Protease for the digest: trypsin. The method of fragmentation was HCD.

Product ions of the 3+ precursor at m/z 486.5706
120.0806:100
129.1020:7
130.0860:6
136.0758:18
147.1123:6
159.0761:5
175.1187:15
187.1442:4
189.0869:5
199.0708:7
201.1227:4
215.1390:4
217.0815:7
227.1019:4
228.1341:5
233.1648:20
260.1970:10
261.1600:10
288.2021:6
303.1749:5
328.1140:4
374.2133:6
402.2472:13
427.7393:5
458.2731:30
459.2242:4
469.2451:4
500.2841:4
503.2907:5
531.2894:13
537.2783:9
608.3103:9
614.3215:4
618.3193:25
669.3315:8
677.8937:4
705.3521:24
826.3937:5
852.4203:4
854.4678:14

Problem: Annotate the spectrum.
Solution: 175.1187 y1, 288.2021 y2, 402.2472 y3, 531.2894 y4, 618.3193 y5, 705.3521 y6, 852.4203 y7, 261.1600 b2, 459.2242 b4-H2O, 233.1648 a2, 189.0869 ES-CO internal, 199.0708 ES-H2O internal, 217.0815 ES internal, 228.1341 NL internal, 120.0806 immonium F

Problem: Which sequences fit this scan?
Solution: FLESEFSSENLR
Probability: 90%
Other possibilities: none in contention

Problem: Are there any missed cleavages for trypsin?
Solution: Missed sites: 0.

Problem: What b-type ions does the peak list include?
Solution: b2.

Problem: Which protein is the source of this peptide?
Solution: Regulator of G-protein signaling 6 (RGS6, P49758, Homo sapiens), residues 353 to 364 (other genes whose proteins hold it: 3).